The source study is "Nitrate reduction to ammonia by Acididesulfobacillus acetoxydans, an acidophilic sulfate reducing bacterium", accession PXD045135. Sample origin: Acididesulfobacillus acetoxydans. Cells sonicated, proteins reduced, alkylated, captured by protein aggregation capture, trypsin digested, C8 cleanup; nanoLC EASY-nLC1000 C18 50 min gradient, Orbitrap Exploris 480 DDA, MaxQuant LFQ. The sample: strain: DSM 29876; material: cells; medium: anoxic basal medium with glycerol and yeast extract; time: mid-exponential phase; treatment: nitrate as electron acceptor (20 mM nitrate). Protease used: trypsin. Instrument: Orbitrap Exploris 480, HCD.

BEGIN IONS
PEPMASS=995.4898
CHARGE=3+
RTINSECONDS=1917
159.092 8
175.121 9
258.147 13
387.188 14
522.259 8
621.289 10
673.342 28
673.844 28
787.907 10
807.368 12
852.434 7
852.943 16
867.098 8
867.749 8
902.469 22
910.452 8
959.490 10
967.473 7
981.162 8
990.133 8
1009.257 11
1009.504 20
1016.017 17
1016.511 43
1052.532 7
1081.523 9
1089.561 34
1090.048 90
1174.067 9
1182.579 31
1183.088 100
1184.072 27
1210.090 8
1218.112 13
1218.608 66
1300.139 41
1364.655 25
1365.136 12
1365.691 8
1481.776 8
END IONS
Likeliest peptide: SGLEYAWFNNVETKPGVGYPREWER
How sure: very likely
Elemental formula: C137H194N36O40
Theoretical neutral mass: 2983.4253 Da
Precursor mass error: +7.5 ppm
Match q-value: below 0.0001
Order taken from the database: S1-L3, N9-V11, T13-K14, P15-E24
Peak labels: 175.121 (y1); 673.342 (y11++); 787.907 (y13++); 852.434 (y14++); 1016.017 (y17++); 1089.561 (y18++); 1182.579 (y19++); 1218.112 (y20++); 258.147 (b3); 387.188 (b4); 621.289 (b6); 807.368 (b7); 1174.067 (y19-NH3++); 159.092 (imm. W); 673.844 (y11++ isotope)